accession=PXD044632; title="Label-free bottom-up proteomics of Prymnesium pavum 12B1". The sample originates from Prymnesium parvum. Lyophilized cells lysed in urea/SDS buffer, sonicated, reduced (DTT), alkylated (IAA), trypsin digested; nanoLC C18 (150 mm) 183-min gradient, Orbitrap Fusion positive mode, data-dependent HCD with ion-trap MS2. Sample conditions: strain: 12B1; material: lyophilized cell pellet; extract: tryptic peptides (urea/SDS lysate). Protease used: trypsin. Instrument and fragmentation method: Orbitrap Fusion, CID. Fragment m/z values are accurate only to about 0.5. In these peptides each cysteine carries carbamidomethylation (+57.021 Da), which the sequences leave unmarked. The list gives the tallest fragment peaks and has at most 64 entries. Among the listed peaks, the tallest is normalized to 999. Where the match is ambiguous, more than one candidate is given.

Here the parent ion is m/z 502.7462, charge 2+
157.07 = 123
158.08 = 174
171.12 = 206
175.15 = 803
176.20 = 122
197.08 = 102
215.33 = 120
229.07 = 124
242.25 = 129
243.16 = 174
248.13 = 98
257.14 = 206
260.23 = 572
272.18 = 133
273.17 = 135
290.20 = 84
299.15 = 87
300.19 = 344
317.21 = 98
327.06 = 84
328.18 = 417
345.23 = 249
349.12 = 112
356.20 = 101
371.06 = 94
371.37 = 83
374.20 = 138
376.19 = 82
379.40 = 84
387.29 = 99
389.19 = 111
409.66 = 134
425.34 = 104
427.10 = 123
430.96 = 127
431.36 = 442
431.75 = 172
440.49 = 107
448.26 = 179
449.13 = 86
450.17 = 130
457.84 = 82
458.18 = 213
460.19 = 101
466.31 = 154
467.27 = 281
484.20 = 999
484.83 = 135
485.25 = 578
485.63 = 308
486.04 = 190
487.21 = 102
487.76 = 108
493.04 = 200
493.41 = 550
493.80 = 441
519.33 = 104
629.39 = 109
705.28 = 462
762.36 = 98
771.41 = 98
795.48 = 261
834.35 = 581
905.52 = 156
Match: VAEADAVDSK
Posterior probability: 99%
Close rivals: none close
Mods: none
Chemical formula: C41H69N11O18
Monoisotopic mass: 1003.4822 Da
Mass error: -4.3 ppm
Intensity explained: 27%
Cleavages seen: 8 of 9
Order not shown by the fragments: S9-K10
Labelled peaks: {"171.12": "b2", "260.23": "y5++", "272.18": "a3", "300.19": "b3", "349.12": "y3", "371.06": "b4", "448.26": "y4", "493.41": "precursor-H2O++", "519.33": "y5", "705.28": "y7", "771.41": "b8", "834.35": "y8", "905.52": "y9"}